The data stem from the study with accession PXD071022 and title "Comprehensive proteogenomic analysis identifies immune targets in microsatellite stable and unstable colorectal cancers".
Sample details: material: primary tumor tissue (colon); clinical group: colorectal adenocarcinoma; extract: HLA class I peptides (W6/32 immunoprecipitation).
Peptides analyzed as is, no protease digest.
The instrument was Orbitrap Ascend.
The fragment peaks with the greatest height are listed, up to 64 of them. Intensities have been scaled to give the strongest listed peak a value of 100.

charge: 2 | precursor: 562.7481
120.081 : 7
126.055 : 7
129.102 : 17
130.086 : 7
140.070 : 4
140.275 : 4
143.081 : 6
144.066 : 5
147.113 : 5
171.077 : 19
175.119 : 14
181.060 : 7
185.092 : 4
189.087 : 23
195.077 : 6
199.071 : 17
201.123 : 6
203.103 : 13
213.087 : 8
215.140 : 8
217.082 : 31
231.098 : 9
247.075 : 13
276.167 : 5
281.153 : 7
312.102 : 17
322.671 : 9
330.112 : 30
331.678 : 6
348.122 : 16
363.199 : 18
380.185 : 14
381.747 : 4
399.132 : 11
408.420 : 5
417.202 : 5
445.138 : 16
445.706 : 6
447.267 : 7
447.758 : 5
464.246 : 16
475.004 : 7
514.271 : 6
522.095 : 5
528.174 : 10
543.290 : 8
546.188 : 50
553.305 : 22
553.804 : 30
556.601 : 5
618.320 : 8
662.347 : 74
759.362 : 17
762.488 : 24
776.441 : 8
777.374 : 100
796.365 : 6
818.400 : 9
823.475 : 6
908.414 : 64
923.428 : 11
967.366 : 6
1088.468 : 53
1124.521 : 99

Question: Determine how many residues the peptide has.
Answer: 10 residues in total.

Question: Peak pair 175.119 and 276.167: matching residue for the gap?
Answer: The gap is 101.048, which matches threonine (T), residue mass 101.048.

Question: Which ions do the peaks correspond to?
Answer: 175.119 = y1, 276.167 = y2, 363.199 = y3, 464.246 = y4, 281.153 = y5++, 662.347 = y6, 331.678 = y6++, 777.374 = y7, 908.414 = y8, 217.082 = b2, 348.122 = b3, 543.290 = y5-H2O, 322.671 = y6-H2O++, 759.362 = y7-H2O, 380.185 = y7-H2O++, 445.706 = y8-H2O++, 199.071 = b2-H2O, 330.112 = b3-H2O, 445.138 = b4-H2O, 546.188 = b5-H2O, 189.087 = a2, 247.075 = int. MD

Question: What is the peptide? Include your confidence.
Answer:
1. ESMDTPTSTR [very strong, 99%]

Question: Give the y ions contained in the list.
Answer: y1, y2, y3, y4, y5, y6, y7 and y8.

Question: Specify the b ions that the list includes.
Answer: b2 and b3.